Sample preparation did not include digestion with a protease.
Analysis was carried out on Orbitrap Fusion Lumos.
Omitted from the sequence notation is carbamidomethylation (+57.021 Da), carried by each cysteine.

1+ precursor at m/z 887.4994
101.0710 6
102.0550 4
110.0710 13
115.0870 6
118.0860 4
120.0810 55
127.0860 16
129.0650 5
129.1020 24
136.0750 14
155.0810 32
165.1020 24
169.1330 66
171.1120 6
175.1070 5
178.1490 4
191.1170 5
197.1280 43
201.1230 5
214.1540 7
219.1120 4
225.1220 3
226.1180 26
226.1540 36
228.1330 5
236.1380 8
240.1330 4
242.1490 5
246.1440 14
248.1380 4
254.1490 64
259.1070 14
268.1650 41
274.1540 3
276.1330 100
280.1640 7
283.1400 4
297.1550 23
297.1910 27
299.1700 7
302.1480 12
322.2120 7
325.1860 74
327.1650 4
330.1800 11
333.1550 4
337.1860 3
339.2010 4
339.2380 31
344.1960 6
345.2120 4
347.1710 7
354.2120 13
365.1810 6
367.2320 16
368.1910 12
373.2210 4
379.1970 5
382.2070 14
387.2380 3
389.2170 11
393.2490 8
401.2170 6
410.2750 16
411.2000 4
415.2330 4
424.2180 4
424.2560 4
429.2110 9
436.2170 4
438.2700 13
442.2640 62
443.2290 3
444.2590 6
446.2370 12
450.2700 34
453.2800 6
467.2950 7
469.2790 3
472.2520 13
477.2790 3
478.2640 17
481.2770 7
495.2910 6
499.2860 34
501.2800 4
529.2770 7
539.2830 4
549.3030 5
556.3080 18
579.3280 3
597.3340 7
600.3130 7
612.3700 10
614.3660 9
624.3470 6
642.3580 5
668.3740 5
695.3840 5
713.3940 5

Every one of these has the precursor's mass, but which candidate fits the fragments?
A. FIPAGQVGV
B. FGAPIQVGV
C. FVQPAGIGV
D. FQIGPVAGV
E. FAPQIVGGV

Selected: D, FQIGPVAGV. b and y ions with a match: 3 for A, 5 for B, 6 for C, 12 for D and 4 for E.

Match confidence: confident
Ions assigned: b2 276.1330; int(GPVA) 325.1860; int(GPV) 254.1490; y5 442.2640; Imm-F 120.0810; int(IGP) 268.1650; y6 499.2860; int(IGPV) 367.2320; y3 246.1440; b4 446.2370; b3 389.2170; y7 612.3700; a6 614.3660; b4-NH3 429.2110; int(QIG) 299.1700; b6-H2O 624.3470; Imm-Q 101.0710; y2 175.1070; b7-H2O 695.3840; b6 642.3580; b7 713.3940; y3-H2O 228.1330; y1 118.0860; y4 345.2120; a2 248.1380